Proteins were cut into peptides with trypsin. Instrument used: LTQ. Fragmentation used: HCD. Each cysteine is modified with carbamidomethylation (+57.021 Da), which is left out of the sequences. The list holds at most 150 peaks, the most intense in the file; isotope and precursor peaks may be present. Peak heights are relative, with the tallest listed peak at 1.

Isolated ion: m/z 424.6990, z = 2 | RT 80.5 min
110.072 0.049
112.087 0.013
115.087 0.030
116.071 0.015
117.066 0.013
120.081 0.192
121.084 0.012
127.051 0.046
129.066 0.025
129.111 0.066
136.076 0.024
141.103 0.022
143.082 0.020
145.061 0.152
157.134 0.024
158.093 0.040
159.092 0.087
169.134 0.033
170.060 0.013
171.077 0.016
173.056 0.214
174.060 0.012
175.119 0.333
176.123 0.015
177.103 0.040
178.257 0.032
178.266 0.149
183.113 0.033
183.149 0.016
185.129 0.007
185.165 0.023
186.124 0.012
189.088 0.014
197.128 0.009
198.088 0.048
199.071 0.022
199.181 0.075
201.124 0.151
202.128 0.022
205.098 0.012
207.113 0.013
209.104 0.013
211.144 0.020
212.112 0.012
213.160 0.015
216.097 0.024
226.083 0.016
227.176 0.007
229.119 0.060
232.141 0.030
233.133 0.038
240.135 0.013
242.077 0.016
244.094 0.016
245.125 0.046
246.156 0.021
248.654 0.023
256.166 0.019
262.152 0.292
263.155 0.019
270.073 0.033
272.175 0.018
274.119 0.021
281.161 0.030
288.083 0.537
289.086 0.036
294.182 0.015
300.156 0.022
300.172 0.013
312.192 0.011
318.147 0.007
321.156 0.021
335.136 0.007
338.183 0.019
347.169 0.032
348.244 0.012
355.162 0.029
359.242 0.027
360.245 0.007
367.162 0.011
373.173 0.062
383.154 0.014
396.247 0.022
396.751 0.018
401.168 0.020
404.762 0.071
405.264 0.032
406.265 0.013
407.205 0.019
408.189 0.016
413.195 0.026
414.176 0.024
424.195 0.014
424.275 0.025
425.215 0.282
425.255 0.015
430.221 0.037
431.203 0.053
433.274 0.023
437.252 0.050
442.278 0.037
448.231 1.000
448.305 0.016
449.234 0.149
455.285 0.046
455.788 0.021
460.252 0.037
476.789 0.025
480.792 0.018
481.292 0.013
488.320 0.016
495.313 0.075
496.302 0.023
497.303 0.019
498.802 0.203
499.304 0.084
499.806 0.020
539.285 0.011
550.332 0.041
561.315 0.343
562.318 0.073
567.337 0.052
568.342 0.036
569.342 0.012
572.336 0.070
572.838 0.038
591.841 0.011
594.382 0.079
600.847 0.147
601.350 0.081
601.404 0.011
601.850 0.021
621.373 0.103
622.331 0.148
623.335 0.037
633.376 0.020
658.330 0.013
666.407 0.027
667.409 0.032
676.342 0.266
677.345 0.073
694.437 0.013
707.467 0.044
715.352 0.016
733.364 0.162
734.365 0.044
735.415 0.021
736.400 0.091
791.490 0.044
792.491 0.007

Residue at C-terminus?
The residue is arginine (R).

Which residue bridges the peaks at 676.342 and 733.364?
The residue mass of glycine (G) is 57.021, which matches the gap of 57.022.

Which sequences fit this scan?
1. N(+0.98)GDIWSR | 99%

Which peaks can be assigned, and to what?
112.09: imm. R-NH3 | 145.06: a2 | 158.09: y1-NH3 | 159.09: imm. W | 173.06: b2 | 174.06: b2 iso1 | 175.12: y1 | 176.12: y1 iso1 | 201.12: internal DI-CO | 202.13: internal DI-CO iso1 | 229.12: internal DI | 245.13: y2-NH3 | 262.15: y2 | 263.16: y2 iso1 | 270.07: b3-H2O | 272.18: internal IW-CO | 274.12: internal WS | 281.16: y4^2 | 288.08: b3 | 289.09: b3 iso1 | 300.17: internal IW | 373.17: a4 | 383.15: b4-H2O | 401.17: b4 | 430.22: y3-H2O | 431.20: y3-NH3 | 448.23: y3 | 449.23: y3 iso1 | 561.32: y4 | 562.32: y4 iso1 | 658.33: y5-H2O | 676.34: y5 | 677.35: y5 iso1 | 715.35: y6-H2O | 733.36: y6 | 734.37: y6 iso1

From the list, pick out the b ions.
b2, b3 and b4.

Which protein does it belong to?
asparagine synthase (glutamine-hydrolyzing) (asnB, Q2KC64), residues 421 to 427.